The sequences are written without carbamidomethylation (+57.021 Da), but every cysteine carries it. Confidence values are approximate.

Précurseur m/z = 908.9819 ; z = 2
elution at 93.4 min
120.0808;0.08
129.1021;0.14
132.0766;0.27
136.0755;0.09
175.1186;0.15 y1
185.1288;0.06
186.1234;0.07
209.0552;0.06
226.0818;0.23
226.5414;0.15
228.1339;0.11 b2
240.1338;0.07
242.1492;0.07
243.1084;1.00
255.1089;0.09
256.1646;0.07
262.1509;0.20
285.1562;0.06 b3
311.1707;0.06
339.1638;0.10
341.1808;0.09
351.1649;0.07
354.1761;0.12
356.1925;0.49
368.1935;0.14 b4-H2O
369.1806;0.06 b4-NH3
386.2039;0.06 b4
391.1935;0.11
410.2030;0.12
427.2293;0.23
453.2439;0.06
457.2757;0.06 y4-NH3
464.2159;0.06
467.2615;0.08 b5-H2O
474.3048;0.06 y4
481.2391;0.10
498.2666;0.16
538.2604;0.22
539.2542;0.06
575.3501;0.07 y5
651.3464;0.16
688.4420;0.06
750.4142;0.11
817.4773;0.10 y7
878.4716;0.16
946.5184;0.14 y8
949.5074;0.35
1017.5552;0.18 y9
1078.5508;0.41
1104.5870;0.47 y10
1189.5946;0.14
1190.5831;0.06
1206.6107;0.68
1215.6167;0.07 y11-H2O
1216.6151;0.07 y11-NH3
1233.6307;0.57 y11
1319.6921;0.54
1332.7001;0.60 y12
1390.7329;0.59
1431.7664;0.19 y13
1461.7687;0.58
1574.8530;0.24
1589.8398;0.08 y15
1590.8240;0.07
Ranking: {"LNGTVVESAEELTSLVR": "confident"}
Mods: none; Theoretical neutral mass: 1815.9578 Da; Mass error: -4.7 ppm; Bond coverage: 12 of 16; Protein: Periplasmic serine protease, Do/DeqQ family (Ferpe_1289, H9UCX6); Position in protein: 310-326; Order taken from the database: L1-N2, E11-L12, S14-V16

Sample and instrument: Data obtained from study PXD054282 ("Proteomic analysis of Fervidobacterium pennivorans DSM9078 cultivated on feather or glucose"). The sample is from Fervidobacterium pennivorans DSM 9078. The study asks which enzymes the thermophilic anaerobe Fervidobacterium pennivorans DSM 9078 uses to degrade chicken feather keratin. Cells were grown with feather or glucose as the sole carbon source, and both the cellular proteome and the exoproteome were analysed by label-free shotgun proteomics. Sample conditions: strain: DSM 9078; genome: CP003260. The protease used was trypsin. Instrument used: Orbitrap Exploris 480.